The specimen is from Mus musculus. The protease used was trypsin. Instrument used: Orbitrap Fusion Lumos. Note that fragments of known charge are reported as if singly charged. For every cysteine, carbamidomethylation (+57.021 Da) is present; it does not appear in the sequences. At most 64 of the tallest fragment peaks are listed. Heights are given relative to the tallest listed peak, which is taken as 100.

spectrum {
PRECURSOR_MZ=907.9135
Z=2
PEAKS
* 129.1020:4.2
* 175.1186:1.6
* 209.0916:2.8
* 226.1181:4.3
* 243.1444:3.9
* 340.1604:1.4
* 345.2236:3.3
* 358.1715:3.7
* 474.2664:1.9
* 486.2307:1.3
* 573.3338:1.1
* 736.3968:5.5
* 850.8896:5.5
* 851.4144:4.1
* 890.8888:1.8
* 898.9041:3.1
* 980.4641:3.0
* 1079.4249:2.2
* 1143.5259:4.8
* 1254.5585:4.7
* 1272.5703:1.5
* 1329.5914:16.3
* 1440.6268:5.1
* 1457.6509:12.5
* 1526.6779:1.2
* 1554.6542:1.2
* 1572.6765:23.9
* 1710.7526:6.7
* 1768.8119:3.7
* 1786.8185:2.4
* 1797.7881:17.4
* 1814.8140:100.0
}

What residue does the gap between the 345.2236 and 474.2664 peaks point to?
The peaks are 129.0428 apart, matching glutamate (E) with residue mass 129.0426.

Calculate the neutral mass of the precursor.
The neutral mass is 1813.812 Da, from (m/z − 1.00728) × 2.

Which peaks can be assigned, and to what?
175.1186 [y1] | 226.1181 [b2-NH3] | 243.1444 [b2] | 340.1604 [b3-H2O] | 345.2236 [y3] | 358.1715 [b3] | 474.2664 [y4] | 486.2307 [b4] | 573.3338 [y5] | 736.3968 [y6] | 850.8896 [y14 2+] | 898.9041 [p-H2O 2+] | 980.4641 [y8] | 1079.4249 [b9] | 1143.5259 [y9] | 1254.5585 [y10-H2O] | 1272.5703 [y10] | 1329.5914 [y11] | 1440.6268 [y12-NH3] | 1457.6509 [y12] | 1554.6542 [y13-H2O] | 1572.6765 [y13] | 1814.8140 [p]

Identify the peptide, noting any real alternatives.
NKDQGT[Formyl]YEDYVEGLR, highly likely